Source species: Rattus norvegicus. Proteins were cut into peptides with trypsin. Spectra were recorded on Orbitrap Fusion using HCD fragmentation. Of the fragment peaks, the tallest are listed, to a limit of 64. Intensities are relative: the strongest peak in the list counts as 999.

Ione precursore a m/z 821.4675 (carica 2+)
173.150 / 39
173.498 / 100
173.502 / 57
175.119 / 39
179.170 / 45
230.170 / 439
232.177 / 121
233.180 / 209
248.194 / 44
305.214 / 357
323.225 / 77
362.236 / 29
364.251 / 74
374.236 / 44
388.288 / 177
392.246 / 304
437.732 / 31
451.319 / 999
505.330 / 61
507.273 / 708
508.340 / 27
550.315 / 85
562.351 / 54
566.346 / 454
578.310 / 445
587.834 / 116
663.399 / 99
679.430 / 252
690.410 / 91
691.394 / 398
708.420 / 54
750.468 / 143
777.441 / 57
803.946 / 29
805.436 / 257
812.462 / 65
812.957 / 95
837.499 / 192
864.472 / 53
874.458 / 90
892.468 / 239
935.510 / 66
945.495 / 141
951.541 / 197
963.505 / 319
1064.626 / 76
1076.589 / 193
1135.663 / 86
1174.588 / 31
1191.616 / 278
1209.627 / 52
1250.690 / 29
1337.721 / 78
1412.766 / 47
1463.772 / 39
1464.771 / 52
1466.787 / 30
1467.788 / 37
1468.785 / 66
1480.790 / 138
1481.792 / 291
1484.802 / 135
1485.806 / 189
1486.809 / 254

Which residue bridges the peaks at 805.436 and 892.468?
A gap of 87.032 fits serine (S), residue mass 87.032.

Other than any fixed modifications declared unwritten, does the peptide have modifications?
Yes, it has a TMTpro tag on the N-terminus and a TMTpro tag on K10.

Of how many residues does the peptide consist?
Its length is 10 residues.

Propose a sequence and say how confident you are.
(tmtpro)-SDALNSAIDK(tmtpro)
Confidence: very high, 99%

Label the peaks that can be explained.
451.319 -> y1 | 507.273 -> b2 | 566.346 -> y2 | 578.310 -> b3 | 691.394 -> b4 | 305.214 -> intact tag | 963.505 -> b7 | 392.246 -> b1 | 1191.616 -> b9 | 805.436 -> b5 | 679.430 -> y3 | 892.468 -> b6 | 951.541 -> y6 | 1076.589 -> b8 | 837.499 -> y5 | 750.468 -> y4 | 945.495 -> b7-H2O | 663.399 -> a4 | 812.957 -> precursor-NH3++ | 874.458 -> b6-H2O | 1135.663 -> y8 | 550.315 -> a3 | 1064.626 -> y7 | 364.251 -> a1 | 935.510 -> a7 | 812.462 -> precursor-H2O++ | 777.441 -> a5 | 864.472 -> a6 | 1174.588 -> b9-NH3 | 1250.690 -> y9

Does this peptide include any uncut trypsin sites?
Missed sites: 0.